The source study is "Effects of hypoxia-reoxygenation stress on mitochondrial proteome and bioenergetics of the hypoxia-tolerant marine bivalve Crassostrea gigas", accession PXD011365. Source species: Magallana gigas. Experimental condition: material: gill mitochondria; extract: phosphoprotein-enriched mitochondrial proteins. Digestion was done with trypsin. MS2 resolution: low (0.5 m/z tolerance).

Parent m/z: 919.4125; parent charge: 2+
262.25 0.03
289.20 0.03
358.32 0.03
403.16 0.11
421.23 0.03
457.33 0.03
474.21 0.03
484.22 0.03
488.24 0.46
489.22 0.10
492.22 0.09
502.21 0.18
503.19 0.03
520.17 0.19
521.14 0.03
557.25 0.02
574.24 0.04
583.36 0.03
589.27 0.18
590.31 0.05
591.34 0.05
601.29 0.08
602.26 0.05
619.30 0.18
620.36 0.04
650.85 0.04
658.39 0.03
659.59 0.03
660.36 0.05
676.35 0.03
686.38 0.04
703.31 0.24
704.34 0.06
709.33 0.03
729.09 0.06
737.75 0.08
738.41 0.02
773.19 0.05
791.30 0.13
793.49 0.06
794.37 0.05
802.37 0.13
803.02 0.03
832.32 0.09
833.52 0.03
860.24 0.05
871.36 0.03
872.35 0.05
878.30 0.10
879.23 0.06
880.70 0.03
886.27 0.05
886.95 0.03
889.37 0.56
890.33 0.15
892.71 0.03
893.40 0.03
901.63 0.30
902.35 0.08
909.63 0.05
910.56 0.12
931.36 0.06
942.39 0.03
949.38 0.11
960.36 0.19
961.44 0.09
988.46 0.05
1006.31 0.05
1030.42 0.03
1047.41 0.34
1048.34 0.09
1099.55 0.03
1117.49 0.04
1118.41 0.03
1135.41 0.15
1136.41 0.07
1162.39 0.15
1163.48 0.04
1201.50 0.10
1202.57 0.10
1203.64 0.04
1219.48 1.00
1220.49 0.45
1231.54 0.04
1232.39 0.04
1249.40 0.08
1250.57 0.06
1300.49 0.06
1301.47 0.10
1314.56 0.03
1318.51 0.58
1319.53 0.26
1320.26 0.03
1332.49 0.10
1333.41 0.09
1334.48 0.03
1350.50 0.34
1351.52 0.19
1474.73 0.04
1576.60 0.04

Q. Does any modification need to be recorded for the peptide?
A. No, none.

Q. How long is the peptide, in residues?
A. The peptide is 18 residues long.

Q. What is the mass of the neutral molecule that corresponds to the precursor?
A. Applying (m/z − 1.00728) × 2 yields 1836.810 Da.

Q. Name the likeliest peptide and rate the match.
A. SFEGVVGDSAGENTPESR
Reliability: very high

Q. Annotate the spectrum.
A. [(262.25, "y2 +SR"), (488.24, "y4 +PE"), (589.27, "y5 +T"), (703.31, "y6 +N"), (832.32, "y7 +E"), (889.37, "y8 +G"), (960.36, "y9 +A"), (1047.41, "y10 +S"), (1162.39, "y11 +D"), (1219.48, "y12 +G"), (1318.51, "y13 +V"), (709.33, "y14++ +V"), (1474.73, "y15 +G"), (737.75, "y15++"), (802.37, "y16++ +E"), (421.23, "b4"), (520.17, "b5 +V"), (619.30, "b6 +V"), (676.35, "b7 +G"), (791.30, "b8 +D"), (878.30, "b9 +S"), (949.38, "b10 +A"), (1006.31, "b11 +G"), (1135.41, "b12 +E"), (1249.40, "b13 +N"), (1350.50, "b14 +T"), (1576.60, "b16 +PE"), (871.36, "y8-H2O"), (872.35, "y8-NH3"), (942.39, "y9-H2O"), (1030.42, "y10-NH3"), (1201.50, "y12-H2O"), (1300.49, "y13-H2O"), (1301.47, "y13-NH3"), (403.16, "b4-H2O"), (502.21, "b5-H2O"), (601.29, "b6-H2O"), (658.39, "b7-H2O"), (860.24, "b9-H2O"), (931.36, "b10-H2O"), (988.46, "b11-H2O"), (1117.49, "b12-H2O"), (1231.54, "b13-H2O"), (1332.49, "b14-H2O"), (492.22, "a5"), (591.34, "a6"), (910.56, "parent-H2O++"), (489.22, "y4 M+1"), (521.14, "b5 M+1"), (590.31, "y5 M+1"), (620.36, "b6 M+1"), (704.34, "y6 M+1"), (879.23, "b9 M+1"), (890.33, "y8 M+1"), (961.44, "y9 M+1"), (1048.34, "y10 M+1"), (1118.41, "b12-H2O M+1"), (1136.41, "b12 M+1"), (1163.48, "y11 M+1"), (1220.49, "y12 M+1"), (1250.57, "b13 M+1"), (1319.53, "y13 M+1"), (1333.41, "b14-H2O M+1"), (1351.52, "b14 M+1")]